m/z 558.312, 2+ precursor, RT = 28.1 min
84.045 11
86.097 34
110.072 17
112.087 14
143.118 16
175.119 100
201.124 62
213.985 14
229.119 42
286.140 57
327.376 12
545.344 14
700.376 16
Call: VEGIGDTIRR
Confidence: fairly high
Mods: none | Monoisotopic mass: 1114.6095 Da | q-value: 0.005 | Precursor neutral mass: 1114.609 Da
Peak identities: {"84.045": "immonium E-H2O", "86.097": "immonium L/I", "112.087": "immonium R-NH3", "175.119": "y1", "201.124": "a2", "229.119": "b2", "286.140": "b3", "545.344": "y4", "700.376": "y6-NH3"}

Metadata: Derived from Microbacterium sp. LEw-1055. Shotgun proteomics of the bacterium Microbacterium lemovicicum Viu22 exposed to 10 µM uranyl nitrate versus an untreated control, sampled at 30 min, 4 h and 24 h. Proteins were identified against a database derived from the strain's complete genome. Experimental condition: strain: Viu22. The peptides come from proteins digested with trypsin. The data come from Q Exactive HF.